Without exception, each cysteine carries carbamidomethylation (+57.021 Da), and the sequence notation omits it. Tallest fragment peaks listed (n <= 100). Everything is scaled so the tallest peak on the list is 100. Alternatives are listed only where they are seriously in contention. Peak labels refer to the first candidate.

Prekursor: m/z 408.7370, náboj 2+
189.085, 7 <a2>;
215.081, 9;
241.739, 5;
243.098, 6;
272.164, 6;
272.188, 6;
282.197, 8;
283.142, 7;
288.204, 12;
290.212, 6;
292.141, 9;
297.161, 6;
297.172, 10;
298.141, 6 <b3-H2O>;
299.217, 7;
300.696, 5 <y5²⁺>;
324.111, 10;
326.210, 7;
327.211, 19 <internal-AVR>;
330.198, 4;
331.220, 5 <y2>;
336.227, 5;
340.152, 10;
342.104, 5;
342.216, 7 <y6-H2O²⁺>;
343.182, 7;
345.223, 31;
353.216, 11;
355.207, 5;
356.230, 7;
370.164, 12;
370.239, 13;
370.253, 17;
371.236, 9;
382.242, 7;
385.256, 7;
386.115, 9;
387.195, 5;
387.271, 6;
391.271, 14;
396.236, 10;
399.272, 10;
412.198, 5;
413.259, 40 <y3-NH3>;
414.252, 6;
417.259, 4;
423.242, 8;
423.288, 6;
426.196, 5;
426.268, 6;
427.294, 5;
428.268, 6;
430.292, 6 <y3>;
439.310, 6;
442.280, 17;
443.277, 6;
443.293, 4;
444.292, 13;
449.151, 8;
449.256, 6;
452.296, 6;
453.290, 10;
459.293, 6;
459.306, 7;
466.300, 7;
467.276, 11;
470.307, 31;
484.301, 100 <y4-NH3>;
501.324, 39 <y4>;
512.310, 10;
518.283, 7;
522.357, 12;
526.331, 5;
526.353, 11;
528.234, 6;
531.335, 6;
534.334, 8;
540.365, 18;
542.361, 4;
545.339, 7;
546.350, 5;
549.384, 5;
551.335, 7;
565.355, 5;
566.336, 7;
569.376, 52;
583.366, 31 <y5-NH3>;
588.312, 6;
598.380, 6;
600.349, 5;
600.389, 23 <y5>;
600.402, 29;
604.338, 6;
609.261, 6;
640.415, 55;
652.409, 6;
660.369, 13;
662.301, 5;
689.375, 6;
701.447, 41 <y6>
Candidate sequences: {"DTVAVRR": "95%"}
Modified residues: none
Calculated mass: 815.4613 Da
Termini: one end was not made by the enzyme
Residues the ladder does not order: none

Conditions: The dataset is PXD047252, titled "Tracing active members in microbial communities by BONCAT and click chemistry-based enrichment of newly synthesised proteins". Species listed for the study: Saccharomyces cerevisiae and Escherichia coli str. K-12 substr. W3110. The study develops a workflow to enrich newly synthesised proteins labelled by BONCAT (azidohomoalanine) using click chemistry and streptavidin affinity capture for metaproteomics. It was tested on a mixture of AHA-labelled E. coli shifted from glucose to lactose and unlabelled yeast. It was then applied to a laboratory biogas reactor community shifted from glucose to ethanol. Experimental condition: extract: newly synthesised protein eluate (amino acid-blocked streptavidin beads). For digestion, trypsin was used. Instrument used: Bruker Daltonics timsTOF series.